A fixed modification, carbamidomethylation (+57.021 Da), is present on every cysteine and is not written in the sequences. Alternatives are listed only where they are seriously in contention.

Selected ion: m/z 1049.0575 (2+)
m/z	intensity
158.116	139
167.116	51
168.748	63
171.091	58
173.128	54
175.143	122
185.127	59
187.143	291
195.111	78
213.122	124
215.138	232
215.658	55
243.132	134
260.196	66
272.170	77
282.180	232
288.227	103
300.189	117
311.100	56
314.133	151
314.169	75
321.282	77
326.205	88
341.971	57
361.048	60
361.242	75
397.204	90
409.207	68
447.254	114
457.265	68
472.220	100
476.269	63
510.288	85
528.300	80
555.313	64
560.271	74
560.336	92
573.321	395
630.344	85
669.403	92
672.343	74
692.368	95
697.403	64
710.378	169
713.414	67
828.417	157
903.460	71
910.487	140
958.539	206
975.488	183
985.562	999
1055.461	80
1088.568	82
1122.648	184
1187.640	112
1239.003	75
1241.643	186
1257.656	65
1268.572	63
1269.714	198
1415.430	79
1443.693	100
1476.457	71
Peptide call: TIIEAYHFLVSIHPDTIK - 90%
Modified residues: none; Mass error: -14.4 ppm; Bond coverage: 12 of 17; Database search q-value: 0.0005; Source protein: Heat shock protein DnaJ domain protein (Fjoh_4342, A5FBR5); Location: 54-71; Organism: Flavobacterium johnsoniae; Residues the ladder does not order: T1-I2, I3-E4, Y6-H7, S11-I12, I17-K18
Fragment matches: a2+ = 187.14, b2+ = 215.14, y2+ = 260.20, internal-LVS-H2O = 282.18, internal-LVS = 300.19, internal-PDT = 314.13, internal-IEA = 314.17, y3+ = 361.24, internal-FLVS = 447.25, b4+ = 457.27, y4+ = 476.27, b5-H2O+ = 510.29, b5+ = 528.30, y5-H2O+ = 555.31, y5+ = 573.32, y6-H2O+ = 692.37, y6+ = 710.38, b7+ = 828.42, y8+ = 910.49, b8+ = 975.49, b9+ = 1088.57, y10+ = 1122.65, b10+ = 1187.64, y11+ = 1269.71

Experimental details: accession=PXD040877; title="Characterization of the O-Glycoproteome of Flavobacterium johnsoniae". Sample source (organism): Flavobacterium johnsoniae UW101. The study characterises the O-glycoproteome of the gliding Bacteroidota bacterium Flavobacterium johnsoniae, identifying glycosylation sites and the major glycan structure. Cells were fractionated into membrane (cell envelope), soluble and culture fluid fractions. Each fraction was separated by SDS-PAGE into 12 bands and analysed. Digested with trypsin. Spectra were acquired on Orbitrap Fusion Lumos.